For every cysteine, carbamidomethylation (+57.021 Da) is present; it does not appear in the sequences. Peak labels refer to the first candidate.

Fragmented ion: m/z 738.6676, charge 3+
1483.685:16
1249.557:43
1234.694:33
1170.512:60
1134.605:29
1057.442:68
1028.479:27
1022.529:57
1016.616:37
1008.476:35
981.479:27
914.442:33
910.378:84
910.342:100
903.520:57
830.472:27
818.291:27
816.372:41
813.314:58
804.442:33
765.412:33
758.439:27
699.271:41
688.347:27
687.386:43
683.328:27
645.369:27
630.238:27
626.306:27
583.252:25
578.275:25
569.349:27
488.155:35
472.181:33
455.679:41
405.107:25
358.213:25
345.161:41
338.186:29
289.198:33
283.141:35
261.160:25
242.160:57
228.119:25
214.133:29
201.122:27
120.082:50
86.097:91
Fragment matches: y4 at 583.252; y6 at 813.314; y7 at 910.378; y7++ at 455.679; y8 at 1057.442; y9 at 1170.512; IFP internal at 358.213; DCE internal at 405.107; imm(L/I) at 86.097; imm(F) at 120.082
Assignment: TSGNVEDDLIIFPDDCEFK 0.90
Mods: only the fixed ones
Molecular formula: C96H144N22O36S
Error: -1.1 ppm
Share of listed intensity explained: 28%
Cleavages seen: 5 of 18
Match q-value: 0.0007
Source protein: Proteasomal ubiquitin receptor ADRM1 (ADRM1, Q16186)
Neutral mass: 2212.981 Da

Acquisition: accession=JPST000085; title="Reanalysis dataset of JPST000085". Biological source: Homo sapiens. iPSC (585A1) protein digest analysed without prefractionation on a 2-m monolithic silica C18 capillary column, TripleTOF 5600; searched with ProteinPilot, X!Tandem and Comet against UniProt/Swiss-Prot human, 1% FDR. Sample conditions: strain: 585A1 induced pluripotent stem cell line; material: cells. Digested with trypsin. The instrument in this experiment was TripleTOF 5600.